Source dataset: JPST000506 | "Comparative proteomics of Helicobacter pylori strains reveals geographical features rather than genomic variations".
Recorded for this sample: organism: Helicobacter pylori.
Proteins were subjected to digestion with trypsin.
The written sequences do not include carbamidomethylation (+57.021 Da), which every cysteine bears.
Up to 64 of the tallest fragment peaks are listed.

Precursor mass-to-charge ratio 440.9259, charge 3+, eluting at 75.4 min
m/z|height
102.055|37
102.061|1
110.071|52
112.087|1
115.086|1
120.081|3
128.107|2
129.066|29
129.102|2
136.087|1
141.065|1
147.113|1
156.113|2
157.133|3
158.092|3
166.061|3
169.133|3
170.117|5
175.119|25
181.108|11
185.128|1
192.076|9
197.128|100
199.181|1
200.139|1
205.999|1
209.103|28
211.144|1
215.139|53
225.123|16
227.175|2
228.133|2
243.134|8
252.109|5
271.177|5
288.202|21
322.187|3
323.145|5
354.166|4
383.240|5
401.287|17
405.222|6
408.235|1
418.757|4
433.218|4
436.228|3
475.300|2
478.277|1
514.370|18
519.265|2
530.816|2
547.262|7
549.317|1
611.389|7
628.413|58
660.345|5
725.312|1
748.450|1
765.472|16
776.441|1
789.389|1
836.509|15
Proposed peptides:
- EIEIAHNLILR | firm, 99%
Elemental formula: C59H101N17O17
Precursor mass error: -0.2 ppm
Backbone bonds with an ion: 9 of 10
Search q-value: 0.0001
Residues the ladder does not order: E1-I2
Labelled peaks: 175.119 y1 | 288.202 y2 | 401.287 y3 | 514.370 y4 | 628.413 y5 | 765.472 y6 | 383.240 y6++ | 836.509 y7 | 418.757 y7++ | 475.300 y8++ | 243.134 b2 | 158.092 y1-NH3 | 271.177 y2-NH3 | 611.389 y5-NH3 | 748.450 y6-NH3 | 530.816 y9-H2O++ | 225.123 b2-H2O | 354.166 b3-H2O | 789.389 b7-H2O | 102.055 a1 | 215.139 a2 | 157.133 int(IA-CO) | 181.108 int(AH-CO) | 185.128 int(IA) | 199.181 int(LI-CO) | 200.139 int(NL-CO) | 209.103 int(AH) | 227.175 int(LI) | 228.133 int(NL) | 252.109 int(HN) | 322.187 int(IAH) | 323.145 int(AHN) | 436.228 int(IAHN) | 478.277 int(HNLI) | 110.071 imm(H) | 112.087 imm(R-NH3)